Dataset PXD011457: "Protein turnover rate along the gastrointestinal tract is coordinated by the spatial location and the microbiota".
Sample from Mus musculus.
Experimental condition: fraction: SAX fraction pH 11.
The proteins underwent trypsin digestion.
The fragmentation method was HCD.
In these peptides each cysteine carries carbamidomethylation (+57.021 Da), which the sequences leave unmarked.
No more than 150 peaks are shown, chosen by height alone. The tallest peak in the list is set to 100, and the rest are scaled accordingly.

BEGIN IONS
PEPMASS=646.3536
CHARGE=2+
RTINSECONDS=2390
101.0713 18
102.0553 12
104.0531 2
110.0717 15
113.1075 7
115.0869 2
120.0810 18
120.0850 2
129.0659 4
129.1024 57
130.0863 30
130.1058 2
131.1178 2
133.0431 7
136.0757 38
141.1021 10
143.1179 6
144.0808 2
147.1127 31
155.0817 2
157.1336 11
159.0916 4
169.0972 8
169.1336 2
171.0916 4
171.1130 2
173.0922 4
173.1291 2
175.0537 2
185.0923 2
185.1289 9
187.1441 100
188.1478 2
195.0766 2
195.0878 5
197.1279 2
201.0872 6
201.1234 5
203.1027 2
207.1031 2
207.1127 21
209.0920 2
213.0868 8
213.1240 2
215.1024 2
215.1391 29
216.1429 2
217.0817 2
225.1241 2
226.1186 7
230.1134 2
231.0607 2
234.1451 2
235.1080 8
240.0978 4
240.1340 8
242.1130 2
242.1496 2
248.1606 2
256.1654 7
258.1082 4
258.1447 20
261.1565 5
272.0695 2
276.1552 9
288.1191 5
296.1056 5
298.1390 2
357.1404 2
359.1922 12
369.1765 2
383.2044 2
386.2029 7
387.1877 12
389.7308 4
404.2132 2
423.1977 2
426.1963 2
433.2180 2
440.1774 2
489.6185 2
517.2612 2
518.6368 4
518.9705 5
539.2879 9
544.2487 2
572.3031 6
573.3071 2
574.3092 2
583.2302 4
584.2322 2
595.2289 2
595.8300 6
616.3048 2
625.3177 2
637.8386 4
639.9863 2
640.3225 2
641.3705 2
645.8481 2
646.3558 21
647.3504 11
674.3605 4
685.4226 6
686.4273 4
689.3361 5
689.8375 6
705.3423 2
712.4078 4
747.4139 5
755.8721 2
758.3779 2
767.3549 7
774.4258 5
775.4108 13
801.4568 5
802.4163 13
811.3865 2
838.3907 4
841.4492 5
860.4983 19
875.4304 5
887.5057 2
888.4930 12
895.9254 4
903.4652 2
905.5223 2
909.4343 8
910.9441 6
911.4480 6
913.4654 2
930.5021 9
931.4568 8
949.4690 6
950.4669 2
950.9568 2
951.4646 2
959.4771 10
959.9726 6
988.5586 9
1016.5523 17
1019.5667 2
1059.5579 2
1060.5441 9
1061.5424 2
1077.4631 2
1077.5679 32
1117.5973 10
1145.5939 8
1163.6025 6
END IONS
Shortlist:
1. TLFERQIQEK 99%
Modified residues: none
Elemental formula: C57H94N16O18
Precursor error: -0.4 ppm
Intensity explained: 53%
Organism: Mus musculus
Interpreted peaks: y1 +K 147.1127, y2 +E 276.1552, y3 +Q 404.2132, y6 +RQI 801.4568, y7 +E 930.5021, y8 +F 1077.5679, y8(2+) 539.2879, y9(2+) +L 595.8300, b2 +TL 215.1391, b6 775.4108, b7 +I 888.4930, b8 +Q 1016.5523, b9 +E 1145.5939, y1-H2O 129.1024, y1-NH3 130.0863, y2-H2O 258.1447, y3-H2O 386.2029, y3-NH3 387.1877, y7-NH3 913.4654, y8-H2O 1059.5579, y8-NH3 1060.5441, b2-H2O 197.1279, b6-NH3 758.3779, a2 187.1441, a6 747.4139, a7 860.4983, a8 988.5586, a9 1117.5973, prec-NH3(2+) 637.8386, prec(2+) 646.3558, QE-CO internal 230.1134, QE-H2O internal 240.0978, QI internal 242.1496, QE internal 258.1082, FER internal 433.2180, imm(Q) 101.0713, imm(E) 102.0553, imm(F) 120.0810, y1-H2O isotope 130.1058, a2 isotope 188.1478, b2 isotope 216.1429, y8-NH3 isotope 1061.5424